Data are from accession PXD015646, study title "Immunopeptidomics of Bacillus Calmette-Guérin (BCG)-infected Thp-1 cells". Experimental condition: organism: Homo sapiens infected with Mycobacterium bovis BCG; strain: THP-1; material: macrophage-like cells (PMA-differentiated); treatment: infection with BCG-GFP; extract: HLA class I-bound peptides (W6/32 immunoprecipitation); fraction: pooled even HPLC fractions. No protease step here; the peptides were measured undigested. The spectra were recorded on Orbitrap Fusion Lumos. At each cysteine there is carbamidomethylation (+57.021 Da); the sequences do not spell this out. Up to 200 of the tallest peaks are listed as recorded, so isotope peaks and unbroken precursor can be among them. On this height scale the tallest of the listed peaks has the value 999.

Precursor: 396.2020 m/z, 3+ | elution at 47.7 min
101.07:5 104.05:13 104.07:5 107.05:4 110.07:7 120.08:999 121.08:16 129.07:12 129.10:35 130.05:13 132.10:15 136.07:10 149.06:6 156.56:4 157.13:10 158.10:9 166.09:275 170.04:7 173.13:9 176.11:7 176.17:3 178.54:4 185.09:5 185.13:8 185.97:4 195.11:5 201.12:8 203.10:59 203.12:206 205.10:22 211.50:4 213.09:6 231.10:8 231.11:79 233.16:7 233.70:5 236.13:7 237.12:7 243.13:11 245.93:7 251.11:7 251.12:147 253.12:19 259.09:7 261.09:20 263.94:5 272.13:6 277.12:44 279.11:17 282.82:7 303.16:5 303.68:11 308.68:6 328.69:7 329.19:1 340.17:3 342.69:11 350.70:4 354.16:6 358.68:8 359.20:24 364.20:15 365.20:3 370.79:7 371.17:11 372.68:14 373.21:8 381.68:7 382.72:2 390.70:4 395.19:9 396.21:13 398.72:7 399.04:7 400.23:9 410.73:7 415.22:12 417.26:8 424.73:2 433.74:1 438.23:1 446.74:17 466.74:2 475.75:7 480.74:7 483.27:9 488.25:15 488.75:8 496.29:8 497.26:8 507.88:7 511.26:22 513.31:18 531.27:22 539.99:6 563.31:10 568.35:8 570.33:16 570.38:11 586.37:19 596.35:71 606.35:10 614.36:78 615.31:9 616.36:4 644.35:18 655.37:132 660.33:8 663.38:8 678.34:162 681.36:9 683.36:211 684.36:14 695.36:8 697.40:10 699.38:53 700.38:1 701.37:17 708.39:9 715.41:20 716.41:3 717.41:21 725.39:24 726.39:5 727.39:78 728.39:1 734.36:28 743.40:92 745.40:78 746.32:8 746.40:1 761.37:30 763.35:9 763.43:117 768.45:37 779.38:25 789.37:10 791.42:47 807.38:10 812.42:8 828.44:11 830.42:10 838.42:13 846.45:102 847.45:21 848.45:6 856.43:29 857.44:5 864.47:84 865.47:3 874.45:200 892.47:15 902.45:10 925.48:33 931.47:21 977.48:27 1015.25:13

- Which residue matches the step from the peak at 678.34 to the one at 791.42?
  Spacing 113.08 -> leucine or isoleucine (L/I), residue mass 113.08.

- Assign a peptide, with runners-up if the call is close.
  FMKRDLTEF - 0.98

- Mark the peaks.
  104.05 [imm. M], 120.08 [imm. F], 121.08 [imm. F M+1], 166.09 [y1], 203.10 [int(TE-CO)], 213.09 [int(TE-H2O)], 231.10 [int(TE)], 251.12 [a2], 272.13 [int(RD)], 277.12 [y2-H2O], 279.11 [b2], 390.70 [y6++], 400.23 [int(KRD)], 446.74 [b7++], 511.26 [b8++], 513.31 [int(KRDL)], 531.27 [int(MKRD)], 563.31 [b4], 660.33 [b5-H2O], 678.34 [b5], 763.35 [y6-NH3], 763.43 [a6], 791.42 [b6], 864.47 [a7], 865.47 [a7 M+1], 874.45 [b7-H2O], 892.47 [b7]

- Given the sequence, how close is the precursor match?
  Against the calculated m/z of 396.2024, the error is -0.9 ppm.

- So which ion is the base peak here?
  mz=120.08; ion=imm. F; description=the immonium ion of phenylalanine

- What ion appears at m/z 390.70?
  Ion y6++ is the peak at m/z 390.70: the last 6 residues (RDLTEF), charge 2+.